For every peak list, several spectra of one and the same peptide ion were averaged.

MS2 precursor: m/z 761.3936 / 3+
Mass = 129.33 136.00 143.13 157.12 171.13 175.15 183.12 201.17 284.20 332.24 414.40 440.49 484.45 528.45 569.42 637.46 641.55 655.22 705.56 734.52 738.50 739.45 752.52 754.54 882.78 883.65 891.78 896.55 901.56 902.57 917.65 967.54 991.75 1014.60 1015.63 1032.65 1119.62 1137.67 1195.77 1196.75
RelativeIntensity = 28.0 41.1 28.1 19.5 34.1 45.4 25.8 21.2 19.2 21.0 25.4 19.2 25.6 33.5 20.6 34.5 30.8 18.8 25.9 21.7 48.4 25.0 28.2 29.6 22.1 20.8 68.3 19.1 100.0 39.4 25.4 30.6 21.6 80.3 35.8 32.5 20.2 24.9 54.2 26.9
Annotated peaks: 175.15 = y1 +R, 637.46 = y5, 738.50 = y6 +T, 901.56 = y7 +Y, 1014.60 = y8 +L, 201.17 = b2 +TV, 752.52 = b7, 896.55 = b9 +SG, 967.54 = b10 +A, 484.45 = b10(2+), 157.12 = y1-H2O, 1032.65 = y19-H2O(2+), 183.12 = b2-H2O, 734.52 = b7-H2O, 1137.67 = b12-H2O, 569.42 = b12-H2O(2+), 136.00 = immonium Y, 739.45 = y6+i, 902.57 = y7+i, 1015.63 = y8+i
Top candidate: TVHVDTVSGASTILYTFTVDR (0.90)
Modifications: none
Formula: C101H160N26O34
Calculated mass: 2281.1590 Da
Share of listed intensity explained: 56%
Bond coverage: 9 of 20

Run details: Source species: Zea mays. Fragmentation | HCD. The fragment scans are low resolution (about ±0.5 m/z).